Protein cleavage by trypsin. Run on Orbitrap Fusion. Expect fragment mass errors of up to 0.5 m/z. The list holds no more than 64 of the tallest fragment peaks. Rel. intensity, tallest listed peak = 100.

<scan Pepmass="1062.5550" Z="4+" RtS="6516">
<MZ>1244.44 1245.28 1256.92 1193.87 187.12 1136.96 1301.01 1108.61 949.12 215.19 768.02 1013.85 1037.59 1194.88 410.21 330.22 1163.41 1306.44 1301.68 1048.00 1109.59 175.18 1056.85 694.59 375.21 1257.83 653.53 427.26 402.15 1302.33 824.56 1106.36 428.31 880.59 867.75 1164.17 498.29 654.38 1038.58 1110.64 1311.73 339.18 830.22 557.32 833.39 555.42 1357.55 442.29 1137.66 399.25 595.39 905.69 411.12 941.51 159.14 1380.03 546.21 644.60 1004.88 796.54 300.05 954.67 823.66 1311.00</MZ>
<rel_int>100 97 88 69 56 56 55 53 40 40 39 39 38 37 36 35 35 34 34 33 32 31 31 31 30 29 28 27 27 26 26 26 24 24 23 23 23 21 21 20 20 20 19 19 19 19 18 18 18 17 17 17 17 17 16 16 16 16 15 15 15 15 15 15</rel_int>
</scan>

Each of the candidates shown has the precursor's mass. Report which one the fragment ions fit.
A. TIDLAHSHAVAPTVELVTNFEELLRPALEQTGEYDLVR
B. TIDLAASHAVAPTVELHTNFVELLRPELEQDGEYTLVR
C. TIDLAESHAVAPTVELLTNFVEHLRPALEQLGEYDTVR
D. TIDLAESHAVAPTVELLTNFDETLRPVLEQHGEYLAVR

Answer C: TIDLAESHAVAPTVELLTNFVEHLRPALEQLGEYDTVR. For the b and y ions, the match counts are 14 for A, 10 for B, 24 for C and 22 for D.

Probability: 99%
Fragment annotation: 1244.44 -> y21 2+; 1193.87 -> y20 2+; 187.12 -> a2; 1136.96 -> y19 2+ or b31 3+; 1108.61 -> b11; 949.12 -> y16 2+; 215.19 -> b2; 768.02 -> b15 2+; 1013.85 -> b28 3+ or y17 2+; 1037.59 -> b10; 330.22 -> b3; 1301.68 -> b24 2+; 1109.59 -> b11 13C; 175.18 -> y1; 1056.85 -> b29 3+; 375.21 -> y3; 880.59 -> y15 2+; 867.75 -> y22 3+ or b24 3+; 1038.58 -> b10 13C; 830.22 -> b23 3+ or y21 3+; 1357.55 -> y23 2+